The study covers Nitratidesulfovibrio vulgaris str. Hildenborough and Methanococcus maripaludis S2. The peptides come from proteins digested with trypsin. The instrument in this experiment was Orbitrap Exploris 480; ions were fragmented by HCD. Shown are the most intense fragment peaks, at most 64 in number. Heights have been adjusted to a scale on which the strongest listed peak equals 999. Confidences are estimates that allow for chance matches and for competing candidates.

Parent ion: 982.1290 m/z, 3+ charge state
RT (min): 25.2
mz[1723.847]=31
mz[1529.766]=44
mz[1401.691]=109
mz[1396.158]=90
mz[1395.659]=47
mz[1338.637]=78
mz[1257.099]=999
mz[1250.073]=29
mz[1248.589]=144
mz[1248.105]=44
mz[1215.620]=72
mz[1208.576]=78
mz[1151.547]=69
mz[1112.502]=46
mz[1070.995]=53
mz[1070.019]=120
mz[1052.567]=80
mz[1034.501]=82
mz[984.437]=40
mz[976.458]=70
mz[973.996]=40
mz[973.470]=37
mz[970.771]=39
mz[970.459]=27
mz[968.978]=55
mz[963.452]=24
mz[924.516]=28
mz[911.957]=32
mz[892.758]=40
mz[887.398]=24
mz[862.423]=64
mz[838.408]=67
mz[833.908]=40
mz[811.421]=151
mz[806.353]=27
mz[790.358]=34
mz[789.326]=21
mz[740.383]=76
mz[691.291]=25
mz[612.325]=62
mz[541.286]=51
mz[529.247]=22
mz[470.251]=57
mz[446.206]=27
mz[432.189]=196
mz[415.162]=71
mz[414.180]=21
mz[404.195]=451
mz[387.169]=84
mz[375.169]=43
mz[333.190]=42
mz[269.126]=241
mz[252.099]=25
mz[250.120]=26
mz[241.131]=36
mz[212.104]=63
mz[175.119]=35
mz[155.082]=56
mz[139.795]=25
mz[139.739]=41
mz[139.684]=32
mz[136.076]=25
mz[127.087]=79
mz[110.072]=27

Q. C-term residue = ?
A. R (arginine).

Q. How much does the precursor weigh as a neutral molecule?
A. Evaluating 3 × (m/z − 1.00728) gives 2943.365 Da.

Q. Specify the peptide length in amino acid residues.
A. The peptide has 28 residues.

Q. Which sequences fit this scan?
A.
1. GPNYPNYAMNVGHQGEYAGIAQAAHSAR (secure, 99%)

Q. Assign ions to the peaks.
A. imm(H) = 110.072; a2 = 127.087; imm(Y) = 136.076; b2 = 155.082; y1 = 175.119; internal PN = 212.104; a3 = 241.131; b3-NH3 = 252.099; b3 = 269.126; y3 = 333.190; internal PNY = 375.169; a4 = 404.195; b4-H2O = 414.180; b4-NH3 = 415.162; b4 = 432.189; internal PNYA = 446.206; y4 = 470.251; b5 = 529.247; y5 = 541.286; y6 = 612.325; internal PNYAMN = 691.291; y7 = 740.383; b7-NH3 = 789.326; b7 = 806.353; y8 = 811.421; y16++ = 833.908; y17++ = 862.423; y25+++ = 892.758; y18++ = 911.957; y9 = 924.516; y19++ = 968.978; p-NH3+++ = 976.458; y20++ = 1034.501; y11 = 1052.567; y21++ = 1070.019; y22++ = 1151.547; y23++ = 1208.576; y12 = 1215.620; y24-H2O++ = 1248.105; y24-NH3++ = 1248.589; y24++ = 1257.099; y25++ = 1338.637; y26++ = 1395.659; y26++ 13C = 1396.158; y14 = 1401.691; y15 = 1529.766; y17 = 1723.847